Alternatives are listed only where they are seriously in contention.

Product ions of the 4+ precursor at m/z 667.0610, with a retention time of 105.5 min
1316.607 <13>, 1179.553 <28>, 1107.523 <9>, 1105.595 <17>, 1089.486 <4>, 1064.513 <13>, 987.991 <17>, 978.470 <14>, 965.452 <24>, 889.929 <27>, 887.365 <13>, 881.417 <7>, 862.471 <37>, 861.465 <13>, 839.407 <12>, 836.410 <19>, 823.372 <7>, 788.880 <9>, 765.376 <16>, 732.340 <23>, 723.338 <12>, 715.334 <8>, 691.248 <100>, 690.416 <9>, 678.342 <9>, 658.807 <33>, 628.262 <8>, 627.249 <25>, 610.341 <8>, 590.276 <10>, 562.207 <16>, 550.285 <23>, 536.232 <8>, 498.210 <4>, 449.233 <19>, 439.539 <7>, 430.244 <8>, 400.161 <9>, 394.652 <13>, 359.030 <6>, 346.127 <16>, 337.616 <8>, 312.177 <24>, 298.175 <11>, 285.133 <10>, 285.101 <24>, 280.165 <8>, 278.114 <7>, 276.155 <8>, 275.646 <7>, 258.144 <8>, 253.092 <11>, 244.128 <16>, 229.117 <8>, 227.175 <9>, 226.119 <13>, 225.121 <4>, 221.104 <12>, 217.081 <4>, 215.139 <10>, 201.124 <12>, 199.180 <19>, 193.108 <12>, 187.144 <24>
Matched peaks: y2 312.177, y3 449.233, y3++ 225.121, y4 550.285, y4++ 275.646, y5 678.342, y6 765.376, y7 836.410, y8 965.452, y9 1064.513, y10 1179.553, y10++ 590.276, y11 1316.607, y11++ 658.807, y11+++ 439.539, y12++ 732.340, y13++ 788.880, y14++ 839.407, y15++ 889.929, y17++ 987.991, b2 285.101, b4 562.207, b5 691.248, b5++ 346.127, b6++ 394.652, b7 887.365, y12-H2O++ 723.338, y15-NH3++ 881.417, b2-CH4SO 221.104, b4-CH4SO 498.210, b5-CH4SO 627.249, b5-NH3++ 337.616, b7-CH4SO 823.372, b9-H2O++ 536.232, int(TL-CO) 187.144, int(VT) 201.124, int(TL) 215.139, int(VE) 229.117, int(HD) 253.092, int(YN) 278.114, int(PVT-H2O) 280.165, int(FH) 285.133, int(PVT) 298.175, int(FHD) 400.161
Best match: HM[+15.9949]YNEPVTTLFHDVEASQTHHR (almost certain, 99%)
Modifications: oxidation on M2
Formula: C115H169N35O37S
Precursor mass error: +0.4 ppm
Backbone bonds with an ion: 18 of 21
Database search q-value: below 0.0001
Protein's organism: Saccharomyces cerevisiae
Residues whose order the peaks leave open: H1-M2, Y3-N4, H21-R22

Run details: Organism of origin: Saccharomyces cerevisiae. Recorded for this sample: material: whole cell lysate, affinity pulldown eluate; medium: YPD; time: mid-exponential phase. Proteolysis was carried out with trypsin. Instrument used: Q Exactive.